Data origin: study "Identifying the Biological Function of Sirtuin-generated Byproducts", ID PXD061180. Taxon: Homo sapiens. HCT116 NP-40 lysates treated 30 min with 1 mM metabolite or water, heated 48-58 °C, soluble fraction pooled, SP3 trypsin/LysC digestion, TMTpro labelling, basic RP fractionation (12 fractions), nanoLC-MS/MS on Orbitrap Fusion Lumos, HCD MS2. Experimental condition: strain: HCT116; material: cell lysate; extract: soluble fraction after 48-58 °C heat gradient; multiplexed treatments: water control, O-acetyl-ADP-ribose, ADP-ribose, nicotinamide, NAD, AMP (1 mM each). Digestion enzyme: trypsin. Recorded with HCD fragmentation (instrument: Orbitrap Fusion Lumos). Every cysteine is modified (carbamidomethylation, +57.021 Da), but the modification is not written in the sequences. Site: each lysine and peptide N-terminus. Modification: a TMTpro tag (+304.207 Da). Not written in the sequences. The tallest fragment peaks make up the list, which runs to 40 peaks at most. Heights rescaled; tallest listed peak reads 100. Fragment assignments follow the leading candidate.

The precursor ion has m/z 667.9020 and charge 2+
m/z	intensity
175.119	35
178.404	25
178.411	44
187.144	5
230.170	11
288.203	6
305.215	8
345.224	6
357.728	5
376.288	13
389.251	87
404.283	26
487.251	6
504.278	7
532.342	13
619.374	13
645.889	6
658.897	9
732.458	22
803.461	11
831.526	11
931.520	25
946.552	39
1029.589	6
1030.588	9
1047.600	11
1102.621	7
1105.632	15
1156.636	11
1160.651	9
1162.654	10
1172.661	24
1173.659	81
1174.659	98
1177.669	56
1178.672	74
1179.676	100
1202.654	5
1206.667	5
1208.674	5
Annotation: y1 +R 175.119, y2 +I 288.203, y3 +T 389.251, y4 +D 504.278, y7 +SLV 803.461, y8 +Q 931.520, b1 +V 404.283, b2 +Q 532.342, b3 +S 619.374, b4 +L 732.458, b5 +V 831.526, b6 +D 946.552, b7 +T 1047.600, y4-NH3 487.251, b7-H2O 1029.589, a1 376.288, parent-H2O++ 658.897, whole tag 305.215
Leading candidate: VQSLVDTIR
Match probability: 99%
Chemical formula: C52[13C]7H104N14[15N]2O18 | Calculated monoisotopic mass: 1333.7890 Da | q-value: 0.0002 | Protein match: Sulfiredoxin-1 (SRXN1, Q9BYN0) | Protein positions: 62-70 | Precursor neutral mass: 1333.789 Da | Order taken from the database: none